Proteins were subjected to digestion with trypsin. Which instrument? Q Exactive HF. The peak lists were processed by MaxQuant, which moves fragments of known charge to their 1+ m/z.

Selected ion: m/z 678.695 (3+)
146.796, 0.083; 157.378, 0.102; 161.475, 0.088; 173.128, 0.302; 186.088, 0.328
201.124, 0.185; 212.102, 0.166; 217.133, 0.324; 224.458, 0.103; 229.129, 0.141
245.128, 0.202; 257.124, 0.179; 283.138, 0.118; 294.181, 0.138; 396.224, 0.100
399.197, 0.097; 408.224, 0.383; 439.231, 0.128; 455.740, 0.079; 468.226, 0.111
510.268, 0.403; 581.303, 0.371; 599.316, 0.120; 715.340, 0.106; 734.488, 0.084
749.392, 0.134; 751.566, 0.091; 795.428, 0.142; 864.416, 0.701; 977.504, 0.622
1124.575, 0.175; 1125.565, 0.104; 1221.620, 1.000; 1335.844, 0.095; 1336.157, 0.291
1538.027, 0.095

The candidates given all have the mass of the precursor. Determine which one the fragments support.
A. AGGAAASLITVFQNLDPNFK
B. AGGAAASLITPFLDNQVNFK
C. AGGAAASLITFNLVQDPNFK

B, AGGAAASLITPFLDNQVNFK.

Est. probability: 99%
Peak labels: y2 = 294.181, y3 = 408.224, y6 = 749.392, y7 = 864.416, y8 = 977.504, y9 = 1124.575, y10 = 1221.620, b3 = 186.088, b4 = 257.124, b6 = 399.197, b8 = 599.316, b7-H2O = 468.226, b8-H2O = 581.303, b10-H2O = 795.428, a4 = 229.129, int. SL-CO = 173.128, int. SL = 201.124, int. PF-CO = 217.133, int. PF = 245.128, int. PFLDNQ = 715.340